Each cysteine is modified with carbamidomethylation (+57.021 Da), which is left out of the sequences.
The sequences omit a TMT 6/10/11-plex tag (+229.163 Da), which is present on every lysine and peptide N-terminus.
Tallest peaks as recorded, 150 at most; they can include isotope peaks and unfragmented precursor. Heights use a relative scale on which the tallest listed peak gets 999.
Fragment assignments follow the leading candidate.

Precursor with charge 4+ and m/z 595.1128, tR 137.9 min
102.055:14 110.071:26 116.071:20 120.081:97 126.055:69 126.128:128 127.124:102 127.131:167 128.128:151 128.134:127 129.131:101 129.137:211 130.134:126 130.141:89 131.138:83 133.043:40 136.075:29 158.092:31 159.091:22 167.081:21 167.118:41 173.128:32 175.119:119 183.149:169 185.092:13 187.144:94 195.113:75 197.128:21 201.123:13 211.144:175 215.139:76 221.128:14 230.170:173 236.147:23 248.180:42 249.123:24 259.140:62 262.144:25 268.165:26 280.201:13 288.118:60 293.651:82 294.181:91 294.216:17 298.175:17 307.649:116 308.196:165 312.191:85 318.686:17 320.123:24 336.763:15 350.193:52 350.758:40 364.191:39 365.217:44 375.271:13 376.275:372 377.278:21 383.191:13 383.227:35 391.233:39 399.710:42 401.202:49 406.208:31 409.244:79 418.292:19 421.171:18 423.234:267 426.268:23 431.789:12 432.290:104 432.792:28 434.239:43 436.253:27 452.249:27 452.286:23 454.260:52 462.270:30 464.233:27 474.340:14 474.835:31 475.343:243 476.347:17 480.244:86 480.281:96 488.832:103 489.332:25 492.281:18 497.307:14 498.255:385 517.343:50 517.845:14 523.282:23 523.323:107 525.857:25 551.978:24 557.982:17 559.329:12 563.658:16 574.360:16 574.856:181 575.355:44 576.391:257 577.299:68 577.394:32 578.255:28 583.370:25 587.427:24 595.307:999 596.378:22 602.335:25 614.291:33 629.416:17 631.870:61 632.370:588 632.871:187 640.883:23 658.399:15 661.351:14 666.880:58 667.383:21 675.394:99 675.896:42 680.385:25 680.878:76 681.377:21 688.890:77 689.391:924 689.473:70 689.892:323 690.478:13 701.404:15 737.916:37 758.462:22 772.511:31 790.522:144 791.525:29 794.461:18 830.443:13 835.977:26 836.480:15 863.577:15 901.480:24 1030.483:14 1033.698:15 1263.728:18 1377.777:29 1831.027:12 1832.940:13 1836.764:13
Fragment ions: 376.28 y1 +K | 475.34 y2 +V | 576.39 y3 +T | 689.47 y4 +L | 790.52 y5 +T | 587.43 b1 +K | 294.22 b1 2+ | 350.76 b2 2+ +I | 863.58 b3 +Y | 432.29 b3 2+ | 488.83 b4 2+ +I | 517.34 b5 2+ +G | 574.86 b6 2+ +D | 1263.73 b7 +D | 632.37 b7 2+ | 1377.78 b8 +N | 689.39 b8 2+ | 737.92 b9 2+ +P | 794.46 b10 2+ +L | 772.51 y5-H2O | 680.39 b8-H2O 2+ | 680.88 b8-NH3 2+ | 835.98 b11-H2O 2+ | 173.13 internal TV-CO | 183.15 internal PL-CO | 187.14 internal LT-CO | 197.13 internal LT-H2O | 201.12 internal TV | 211.14 internal PL | 215.14 internal LT | 294.18 internal PLT-H2O | 312.19 internal PLT | 136.08 immonium Y | 230.17 intact tag | 126.13 tag reporter | 127.12 tag reporter | 127.13 tag reporter | 128.13 tag reporter | 128.13 tag reporter | 129.13 tag reporter | 129.14 tag reporter | 130.13 tag reporter | 130.14 tag reporter | 131.14 tag reporter | 377.28 y1 isotope | 432.79 b3 2+ isotope | 476.35 y2 isotope | 489.33 b4 2+ isotope | 517.85 b5 2+ isotope | 575.36 b6 2+ isotope | 577.39 y3 isotope | 632.87 b7 2+ isotope | 681.38 b8-NH3 2+ isotope | 689.89 b8 2+ isotope | 690.48 y4 isotope | 791.53 y5 isotope | 836.48 b11-H2O 2+ isotope
Putative peptide: KIYIGDDNPLTLTVK
How sure: 99%
Mods: only the fixed ones | Chemical formula: C101[13C]12H188N21[15N]3O30 | Precursor mass error: -0.7 ppm | Matched intensity: 56% | Bond coverage: 14 of 14 | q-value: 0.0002 | Organism: Mus musculus | Measured neutral mass: 2376.422 Da | Residues whose order the peaks leave open: none

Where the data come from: This one is from Mus musculus. Conditions of this sample: material: primary lung fibroblasts; tmt channels: control, hypoosmotic, hyperosmotic, low temperature, high temperature (duplicates) mixed in one run. Cleavage enzyme: trypsin. The instrument was Q Exactive, and the fragmentation method was HCD.